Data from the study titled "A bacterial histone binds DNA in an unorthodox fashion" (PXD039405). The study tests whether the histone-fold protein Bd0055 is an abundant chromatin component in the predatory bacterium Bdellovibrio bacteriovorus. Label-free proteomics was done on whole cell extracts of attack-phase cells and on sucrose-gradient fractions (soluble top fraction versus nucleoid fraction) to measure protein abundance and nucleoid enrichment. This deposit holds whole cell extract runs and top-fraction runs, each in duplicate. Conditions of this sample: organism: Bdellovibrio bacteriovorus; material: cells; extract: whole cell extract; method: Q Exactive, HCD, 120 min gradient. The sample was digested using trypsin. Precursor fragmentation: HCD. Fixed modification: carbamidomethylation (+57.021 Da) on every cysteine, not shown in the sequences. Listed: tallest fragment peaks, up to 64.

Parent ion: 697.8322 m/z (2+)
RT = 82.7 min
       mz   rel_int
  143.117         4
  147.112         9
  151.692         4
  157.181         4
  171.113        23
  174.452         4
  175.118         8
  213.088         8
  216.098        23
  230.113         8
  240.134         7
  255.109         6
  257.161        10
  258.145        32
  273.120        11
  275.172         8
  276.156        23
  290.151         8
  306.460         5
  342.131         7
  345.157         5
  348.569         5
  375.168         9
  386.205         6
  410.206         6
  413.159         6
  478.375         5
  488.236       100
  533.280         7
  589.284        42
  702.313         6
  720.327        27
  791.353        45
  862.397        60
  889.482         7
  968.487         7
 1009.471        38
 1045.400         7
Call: LGSQFAAMTPDEK 0.99
Precursor error: -3.5 ppm
Explained intensity: 83%
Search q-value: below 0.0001
Source protein: DNA 3'-5' helicase (B9G79_03685, A0A1Z3N5H0)
Position in protein: 429-441
Neutral mass: 1393.650 Da
Annotated peaks: 143.117 [a2], 147.112 [y1], 171.113 [b2], 213.088 [int PD], 216.098 [int SQ], 240.134 [b3-H2O], 255.109 [int GSQ-H2O], 258.145 [b3], 273.120 [int GSQ], 276.156 [y2], 290.151 [int FAA], 342.131 [int PDE], 375.168 [int AAMT], 386.205 [b4], 488.236 [y4], 533.280 [b5], 589.284 [y5], 702.313 [y6-H2O], 720.327 [y6], 791.353 [y7], 862.397 [y8], 1009.471 [y9]